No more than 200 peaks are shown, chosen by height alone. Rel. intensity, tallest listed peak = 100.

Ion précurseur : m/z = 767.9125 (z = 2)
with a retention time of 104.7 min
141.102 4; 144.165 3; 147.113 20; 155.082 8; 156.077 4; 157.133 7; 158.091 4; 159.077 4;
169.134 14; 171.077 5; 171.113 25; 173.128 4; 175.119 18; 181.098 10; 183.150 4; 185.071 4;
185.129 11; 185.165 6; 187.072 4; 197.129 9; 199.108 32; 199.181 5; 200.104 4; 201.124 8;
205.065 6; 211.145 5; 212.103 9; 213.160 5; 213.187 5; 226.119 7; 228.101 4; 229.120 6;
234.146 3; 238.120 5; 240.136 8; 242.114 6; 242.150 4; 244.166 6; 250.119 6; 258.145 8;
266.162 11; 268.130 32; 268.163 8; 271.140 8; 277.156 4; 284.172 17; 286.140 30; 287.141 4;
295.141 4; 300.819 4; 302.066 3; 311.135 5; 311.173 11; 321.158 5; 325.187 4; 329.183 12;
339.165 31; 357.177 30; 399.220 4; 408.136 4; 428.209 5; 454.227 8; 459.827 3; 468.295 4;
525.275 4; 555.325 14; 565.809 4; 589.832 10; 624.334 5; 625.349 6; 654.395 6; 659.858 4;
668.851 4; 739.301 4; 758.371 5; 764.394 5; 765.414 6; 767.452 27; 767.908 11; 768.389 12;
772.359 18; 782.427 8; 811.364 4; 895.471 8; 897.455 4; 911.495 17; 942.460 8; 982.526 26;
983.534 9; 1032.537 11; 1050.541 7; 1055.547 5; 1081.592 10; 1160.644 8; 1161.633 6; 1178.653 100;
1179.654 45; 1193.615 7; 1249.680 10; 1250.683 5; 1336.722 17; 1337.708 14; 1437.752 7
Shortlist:
- PTSAPVAEQVSALHK [firm]
Calculated monoisotopic mass: 1533.8151 Da
From protein: Beta-ureidopropionase (Upb1, Q03248)
Location: 84-98
Precursor neutral mass: 1533.810 Da
Order taken from the database: P1-T2, E8-Q9, A12-L13
Identified fragments:
| m/z | ion |
|---|---|
| 1178.65 | y11+ |
| 1179.65 | y11+ isotope |
| 268.13 | b3-H2O+ |
| 199.11 | b2+ |
| 339.17 | b4-H2O+ |
| 286.14 | b3+ |
| 357.18 | b4+ |
| 982.53 | y9+ |
| 171.11 | a2+ |
| 147.11 | y1+ |
| 1336.72 | y13+ |
| 911.50 | y8+ |
| 284.17 | y2+ |
| 169.13 | internal PV-CO |
| 555.33 | y5+ |
| 329.18 | a4+ |
| 266.16 | y2-H2O+ |
| 185.13 | internal AL |
| 1249.68 | y12+ |
| 589.83 | y11++ |
| 1081.59 | y10+ |
| 181.10 | b2-H2O+ |
| 983.53 | y9+ isotope |
| 197.13 | internal PV |
| 258.15 | a3+ |
| 1160.64 | y11-H2O+ |
| 454.23 | b5+ |
| 157.13 | internal AL-CO |
| 654.40 | y6+ |
| 1161.63 | y11-NH3+ |
| 625.35 | y12++ |
| 1250.68 | y12+ isotope |
| 624.33 | b7+ |
| 159.08 | internal SA |
| 468.30 | y4+ |
| 287.14 | b3+ isotope |
| 659.86 | y13-H2O++ |

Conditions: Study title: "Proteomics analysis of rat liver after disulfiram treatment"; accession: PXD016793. The sample material stems from Rattus norvegicus. The digesting enzyme was trypsin. Fragmentation was carried out by HCD, with Q Exactive as the instrument.